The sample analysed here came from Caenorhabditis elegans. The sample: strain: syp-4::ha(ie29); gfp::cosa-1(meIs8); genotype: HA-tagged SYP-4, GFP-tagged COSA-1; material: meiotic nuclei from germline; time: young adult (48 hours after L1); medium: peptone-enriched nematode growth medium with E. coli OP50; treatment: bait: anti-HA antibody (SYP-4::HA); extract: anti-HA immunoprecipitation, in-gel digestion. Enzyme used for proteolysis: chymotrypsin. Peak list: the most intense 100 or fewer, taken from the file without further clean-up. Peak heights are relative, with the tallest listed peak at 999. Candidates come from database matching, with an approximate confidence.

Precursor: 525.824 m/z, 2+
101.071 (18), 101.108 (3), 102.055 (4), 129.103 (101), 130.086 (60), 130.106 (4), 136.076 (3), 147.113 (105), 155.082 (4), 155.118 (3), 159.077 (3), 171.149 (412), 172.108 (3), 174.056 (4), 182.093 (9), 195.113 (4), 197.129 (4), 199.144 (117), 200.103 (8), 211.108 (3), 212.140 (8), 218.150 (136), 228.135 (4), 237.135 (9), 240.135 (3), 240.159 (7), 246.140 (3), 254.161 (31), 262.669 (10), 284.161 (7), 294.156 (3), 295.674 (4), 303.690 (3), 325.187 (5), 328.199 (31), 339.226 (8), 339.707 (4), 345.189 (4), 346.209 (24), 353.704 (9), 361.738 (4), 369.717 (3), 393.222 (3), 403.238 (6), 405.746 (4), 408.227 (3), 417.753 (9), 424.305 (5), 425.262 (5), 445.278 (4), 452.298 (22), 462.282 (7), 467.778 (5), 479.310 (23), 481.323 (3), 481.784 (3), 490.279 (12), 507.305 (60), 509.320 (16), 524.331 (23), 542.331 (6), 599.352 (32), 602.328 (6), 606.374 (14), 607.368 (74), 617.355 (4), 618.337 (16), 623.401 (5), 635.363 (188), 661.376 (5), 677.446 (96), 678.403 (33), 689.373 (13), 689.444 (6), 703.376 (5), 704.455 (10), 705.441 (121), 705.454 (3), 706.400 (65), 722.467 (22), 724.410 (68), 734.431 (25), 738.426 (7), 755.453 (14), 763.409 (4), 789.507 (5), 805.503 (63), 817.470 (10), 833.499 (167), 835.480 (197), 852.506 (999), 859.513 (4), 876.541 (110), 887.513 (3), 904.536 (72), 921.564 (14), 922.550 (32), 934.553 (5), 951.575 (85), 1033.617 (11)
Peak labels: imm Q 101.071; imm K 101.108; y_1-H2O+ 129.103; y_1-NH3+ 130.086; y_1-H2O+ isotope 130.106; y_1+ 147.113; int(GP) 155.082; a_2+ 171.149; int(QA-CO) 172.108; int(VP) 197.129; b_2+ 199.144; int(QA) 200.103; y_2+ 218.150; int(VQ) 228.135; int(PR) 254.161; b_6++ 303.690; int(PVQ) 325.187; y_3-H2O+ 328.199; y_3+ 346.209; y_7-NH3++ 369.717; a_4+ 424.305; y_4+ 445.278; b_4+ 452.298; y_9-NH3++ 467.778; a_5+ 481.323; int(PRGPV) 507.305; b_5+ 509.320; y_5+ 542.331; y_6+ 599.352; b_6+ 606.374; int(PRGPVQ) 635.363; a_7+ 677.446; b_7+ 705.441; y_7-NH3+ 738.426; y_7+ 755.453; a_8+ 805.503; b_8+ 833.499; y_8-NH3+ 835.480; y_8+ 852.506; a_9+ 876.541; b_9-NH3+ 887.513; b_9+ 904.536; y_9-NH3+ 934.553; y_9+ 951.575
Proposed peptide: VVPRGPVQAK
Assignment confidence: confident
Modifications: none | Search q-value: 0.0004 | Species: Caenorhabditis elegans | Measured neutral mass: 1049.633 Da | Cleavage: one end was not made by the enzyme